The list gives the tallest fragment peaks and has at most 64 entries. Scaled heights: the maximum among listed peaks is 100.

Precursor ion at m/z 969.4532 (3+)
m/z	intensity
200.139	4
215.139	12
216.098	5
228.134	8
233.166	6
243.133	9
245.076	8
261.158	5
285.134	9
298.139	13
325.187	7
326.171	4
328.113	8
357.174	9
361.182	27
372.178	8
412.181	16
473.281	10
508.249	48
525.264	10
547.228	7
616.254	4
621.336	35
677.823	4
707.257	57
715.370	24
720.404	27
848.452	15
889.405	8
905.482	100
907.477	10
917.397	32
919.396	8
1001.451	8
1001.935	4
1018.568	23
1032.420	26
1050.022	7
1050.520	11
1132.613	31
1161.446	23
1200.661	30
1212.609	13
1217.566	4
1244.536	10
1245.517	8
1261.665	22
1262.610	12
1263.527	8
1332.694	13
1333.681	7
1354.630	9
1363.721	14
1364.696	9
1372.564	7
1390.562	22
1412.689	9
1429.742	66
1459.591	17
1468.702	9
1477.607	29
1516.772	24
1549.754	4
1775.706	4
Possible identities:
1. HFDFC[Carbamidomethyl]PIDETQSPAENLGQVIFGER | 99%
Modified residues: carbamidomethylation on C5; Monoisotopic mass: 2905.3341 Da; Error: +1.3 ppm; Matched intensity: 77%; Bond coverage: 18 of 24; Precursor neutral mass: 2905.338 Da; Order not shown by the fragments: H1-F2, D3-F4, P6-I7, T10-Q11, G23-R25
Peak labels: 361.182 y3+, 508.249 y4+, 621.336 y5+, 720.404 y6+, 848.452 y7+, 905.482 y8+, 1018.568 y9+, 1132.613 y10+, 1261.665 y11+, 1332.694 y12+, 1429.742 y13+, 715.370 y13++, 1516.772 y14+, 285.134 b2+, 547.228 b4+, 707.257 b5+, 917.397 b7+, 1032.420 b8+, 1161.446 b9+, 1390.562 b11+, 1477.607 b12+, 1001.451 b17++, 1412.689 y13-NH3+, 1372.564 b11-H2O+, 1459.591 b12-H2O+, 889.405 a7+, 200.139 int NL-CO, 216.098 int QS, 228.134 int NL, 233.166 int IF-CO, 245.076 int DE, 261.158 int IF, 298.139 int PAE, 326.171 int PID, 357.174 int ENL, 412.181 int PAEN, 525.264 int PAENL

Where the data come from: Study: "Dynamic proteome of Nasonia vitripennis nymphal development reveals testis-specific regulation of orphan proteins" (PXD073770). Species sampled: Nasonia vitripennis. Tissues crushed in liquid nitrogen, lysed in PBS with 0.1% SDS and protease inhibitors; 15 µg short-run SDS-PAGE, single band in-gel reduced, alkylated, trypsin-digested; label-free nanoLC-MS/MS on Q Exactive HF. The proteins underwent trypsin digestion. Instrument for these spectra: Q Exactive HF.